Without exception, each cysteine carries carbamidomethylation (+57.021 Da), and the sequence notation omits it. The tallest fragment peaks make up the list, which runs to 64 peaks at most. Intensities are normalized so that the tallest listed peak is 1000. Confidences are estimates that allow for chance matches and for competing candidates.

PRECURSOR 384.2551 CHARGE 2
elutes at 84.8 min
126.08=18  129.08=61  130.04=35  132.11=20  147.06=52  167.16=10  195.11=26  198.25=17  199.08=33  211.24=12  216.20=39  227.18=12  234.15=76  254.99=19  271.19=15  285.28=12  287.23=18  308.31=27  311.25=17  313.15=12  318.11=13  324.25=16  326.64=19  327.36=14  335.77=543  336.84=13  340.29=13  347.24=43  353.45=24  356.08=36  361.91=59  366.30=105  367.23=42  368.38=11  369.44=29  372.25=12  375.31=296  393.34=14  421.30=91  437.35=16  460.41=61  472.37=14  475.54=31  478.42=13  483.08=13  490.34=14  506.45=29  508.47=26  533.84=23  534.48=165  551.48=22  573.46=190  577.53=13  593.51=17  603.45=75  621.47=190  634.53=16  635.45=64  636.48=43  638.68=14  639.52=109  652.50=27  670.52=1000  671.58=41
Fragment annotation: y1 +K (147.06) | y2 +S (234.15) | y3 +I (347.24) | y4 +I (460.41) | y5 +L (573.46) | y6 +P (670.52) | y6^2 (335.77) | b2 +PP (195.11) | b3 +L (308.31) | b4 +I (421.30) | b5 +I (534.48) | b6 +S (621.47) | y1-18 (129.08) | y2-18 (216.20) | y6-18 (652.50) | b6-18 (603.45) | a5 (506.45) | precursor-18^2 (375.31) | y6 13C (671.58)
Ranking:
1. PPLIISK (confidence 0.99)
Molecular formula: C37H66N8O9
Calculated mass: 766.4953 Da
Matched intensity: 73%
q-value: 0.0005
Protein: Ornithine aminotransferase (rocD, P38021)
Precursor neutral mass: 766.496 Da
Specificity: one end was not made by the enzyme
Residues whose order the peaks leave open: none

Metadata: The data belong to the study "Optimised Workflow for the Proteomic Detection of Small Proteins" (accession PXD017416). Taxonomy: Bacillus subtilis subsp. subtilis str. 168. Conditions of this sample: strain: 168 trp+; material: cells; extract: trypsin digest; method: LTQ Orbitrap Elite, CID. The proteins underwent trypsin digestion. Fragmented using CID. Low-resolution MS/MS; allow 0.5 m/z on fragment masses.